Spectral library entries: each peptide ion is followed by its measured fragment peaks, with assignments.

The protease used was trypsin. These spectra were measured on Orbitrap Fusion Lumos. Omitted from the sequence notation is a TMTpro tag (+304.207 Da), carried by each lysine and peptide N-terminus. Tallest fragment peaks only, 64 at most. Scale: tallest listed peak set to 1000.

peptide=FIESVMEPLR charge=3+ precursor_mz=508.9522
175.119,194 <y1>
223.704,41
226.810,128
226.827,463
227.479,35
233.095,59 <int ME-28>
234.392,39
234.803,42
261.090,58 <int ME>
288.480,40
292.275,47
305.215,121 <cleaved tag>
368.228,238 <y3-17>
385.255,798 <y3>
388.291,45
420.996,43
424.289,129 <a1>
433.272,46
451.281,57
451.318,95
452.283,880 <b1>
490.292,64
496.288,93 <y4-18>
514.297,288 <y4>
537.373,106 <a2>
547.333,44
565.367,510 <b2>
645.273,81
645.338,1000 <y5>
648.361,60
660.401,61
677.341,72
694.410,360 <b3>
744.408,117 <y6>
745.490,61
753.446,49 <a4>
763.430,358 <b4-18>
781.442,390 <b4>
789.450,44
831.439,300 <y7>
880.511,91 <b5>
960.483,80 <y8>
1330.519,44
How sure: confident

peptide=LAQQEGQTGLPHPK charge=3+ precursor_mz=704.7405
166.061,49
207.124,79
226.811,31
226.827,88
230.170,74
235.118,184
305.214,56 <cleaved tag>
343.220,58 <y3(2+)>
373.230,40
376.252,121
388.288,31
390.304,27 <a1>
391.745,83 <y4(2+)>
418.298,112 <b1>
437.751,56
451.320,69 <y1>
466.264,35
489.277,315
489.335,202 <b2>
548.372,1000 <y2>
571.810,48
572.309,66
580.817,45
588.404,84
589.405,85
600.322,43
617.393,151 <b3>
682.889,36
685.431,47 <y3>
690.455,28
695.895,64
720.353,29
745.452,96 <b4>
782.485,216 <y4>
820.399,72
821.398,80
874.494,107 <b5>
918.530,49
919.542,85
920.464,40
920.527,67
931.518,59 <b6>
977.040,27
979.045,40
979.547,88
1032.549,69
1033.550,113
1059.580,44 <b7>
1063.576,30
1064.580,69
1104.594,43
1160.621,33 <b8>
1176.626,33
1177.643,37
1179.631,80
1217.641,94 <b9>
1236.653,74
1247.660,353
1249.659,258
1251.671,311
1253.678,946
1302.732,36 <a10>
1330.724,78 <b10>
1801.959,23
How sure: confident

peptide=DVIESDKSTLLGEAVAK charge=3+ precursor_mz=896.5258
226.813,314
226.829,324
230.169,249
232.176,87
233.186,79
296.201,31
305.213,148 <cleaved tag>
367.241,39
388.286,67
420.241,368 <b1>
451.319,470 <y1>
491.312,34 <a2>
519.309,189 <b2>
522.356,581 <y2>
545.034,32
621.424,220 <y3>
632.393,221 <b3>
633.408,32
692.461,304 <y4>
698.401,125 <b7(2+)>
727.918,53
741.914,141 <b8(2+)>
761.433,185 <b4>
778.944,70
783.434,107 <b9-18(2+)>
792.440,221 <b9(2+)>
848.981,283 <b10(2+)>
863.037,126 <y11(2+)>
863.543,200 <y11(2+) isotope>
878.525,470 <y6>
890.859,171
905.524,299 <b11(2+)>
934.040,126 <b12(2+)>
963.490,247 <b6>
991.607,235 <y7>
998.556,269 <b13(2+)>
1020.580,39
1028.583,42 <y14(2+)>
1034.069,190 <b14(2+)>
1034.577,282 <b14(2+) isotope>
1083.611,139 <b15(2+)>
1084.111,310 <b15(2+) isotope>
1085.632,80
1104.690,78 <y8>
1119.124,68 <b16(2+)>
1119.626,156 <b16(2+) isotope>
1134.669,36 <y16(2+)>
1135.170,61 <y16(2+) isotope>
1192.688,49
1258.714,147
1263.719,283
1264.224,492
1266.723,451
1267.225,1000
1542.833,38
1566.929,46
1570.967,70
1650.888,40
1652.232,32
1697.954,40
1810.041,38 <b11>
2366.273,46
2370.292,95
2377.313,101
How sure: confident

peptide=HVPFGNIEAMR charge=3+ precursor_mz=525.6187
120.080,100 <imm F>
175.119,113 <y1>
207.643,142
217.133,193 <int PF-28>
221.640,136 <b1(2+)>
226.815,115
226.831,52
230.170,37
245.128,56 <int PF>
271.175,43 <b2(2+)>
274.690,23
289.132,31 <y2-17>
302.150,46 <int PFG>
305.214,89 <cleaved tag>
306.159,28 <y2>
318.206,29
319.139,25 <int FGN>
319.702,28 <b3(2+)>
360.169,26 <y3-17>
377.195,109 <y3>
393.715,43
414.278,272 <a1>
416.194,70 <int PFGN>
424.181,49
441.268,51
442.273,1000 <b1>
450.257,29
451.320,234
478.767,28 <b6(2+)>
506.238,163 <y4>
513.346,141 <a2>
517.756,53 <y9(2+)>
534.282,47
538.353,45
541.341,403 <b2>
548.375,43
550.389,63
591.305,131
617.323,25
619.322,92 <y5>
629.306,26
635.330,87
635.404,50
638.348,28
678.380,70
697.457,46
704.389,73
716.338,20 <y6-17>
733.363,88 <y6>
773.356,45 <y7-17>
777.449,45
787.427,20
790.386,498 <y7>
878.490,18
880.448,23
889.492,68
891.493,92
893.504,62
895.511,239
920.424,24 <y8-17>
937.454,409 <y8>
947.443,19
1017.482,33 <y9-17>
1034.506,279 <y9>
How sure: confident

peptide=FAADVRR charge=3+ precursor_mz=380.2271
112.087,41 <imm R-17>
120.081,131 <imm F>
175.119,361 <y1>
207.135,57 <y3-17(2+)>
215.648,1000 <y3(2+)>
226.816,148
226.832,53
239.150,131
256.177,49 <int VR>
269.172,49
272.172,36
274.187,149
305.216,91 <cleaved tag>
314.193,141 <y2-17>
329.182,23
331.220,23 <y2>
344.198,23 <y6(2+)>
370.255,45
413.260,136 <y3-17>
424.290,60 <a1>
430.287,103 <y3>
452.284,193 <b1>
489.267,82
492.278,120
492.777,150
513.277,34
523.321,126 <b2>
528.289,57 <y4-17>
529.367,31
545.315,34 <y4>
554.266,20
594.359,32 <b3>
599.324,71 <y5-17>
616.352,24 <y5>
627.356,53
645.369,27
670.365,136 <y6-17>
679.358,20
687.390,60 <y6>
709.385,224 <b4>
745.559,25
792.430,17
817.431,27
818.434,37
1106.963,16
How sure: confident